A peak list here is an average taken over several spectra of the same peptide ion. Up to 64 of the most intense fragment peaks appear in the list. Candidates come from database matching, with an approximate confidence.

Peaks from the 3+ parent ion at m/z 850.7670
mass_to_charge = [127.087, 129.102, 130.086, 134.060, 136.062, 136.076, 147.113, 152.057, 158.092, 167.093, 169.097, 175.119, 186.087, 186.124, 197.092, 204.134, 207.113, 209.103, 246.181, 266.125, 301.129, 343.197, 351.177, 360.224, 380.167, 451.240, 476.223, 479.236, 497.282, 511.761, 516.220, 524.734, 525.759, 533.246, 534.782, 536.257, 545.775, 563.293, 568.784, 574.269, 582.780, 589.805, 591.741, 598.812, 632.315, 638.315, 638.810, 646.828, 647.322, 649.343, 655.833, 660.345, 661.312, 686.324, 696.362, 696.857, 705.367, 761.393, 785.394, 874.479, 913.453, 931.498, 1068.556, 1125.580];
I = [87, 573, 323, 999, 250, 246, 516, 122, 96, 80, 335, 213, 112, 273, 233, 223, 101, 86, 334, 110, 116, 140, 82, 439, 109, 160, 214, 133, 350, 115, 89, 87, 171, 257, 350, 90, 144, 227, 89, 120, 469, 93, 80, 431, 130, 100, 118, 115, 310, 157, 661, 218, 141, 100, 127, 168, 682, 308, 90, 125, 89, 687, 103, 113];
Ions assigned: 931.498 -> y8; 705.367 -> y13++; 655.833 -> y12++; 129.102 -> y1-H2O; 147.113 -> y1; 360.224 -> y3; 598.812 -> y11++; 497.282 -> y4; 534.782 -> y9++; 246.181 -> y2; 130.086 -> y1-NH3; 647.322 -> y12-NH3++; 761.393 -> y6; 136.076 -> immonium Y; 563.293 -> y10++; 660.345 -> y5; 696.857 -> y13-NH3++; 343.197 -> y3-NH3; 696.362 -> y13-H2O++; 874.479 -> y7; 301.129 -> YH internal; 646.828 -> y12-H2O++; 1125.580 -> y10; 186.087 -> NA internal; 266.125 -> AGH internal; 380.167 -> NAGH internal; 1068.556 -> y9; 158.092 -> NA-CO internal; 589.805 -> y11-H2O++; 516.220 -> TYHN internal; 351.177 -> HNV internal
Call: AAT[Phospho]FATSLGLKVNAGHGLTYHNVK [0.65] / AATFAT[Phospho]SLGLKVNAGHGLTYHNVK [0.30] / AATFATS[Phospho]LGLKVNAGHGLTYHNVK [0.05]

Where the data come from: Source species: Escherichia coli. Fragmentation by HCD.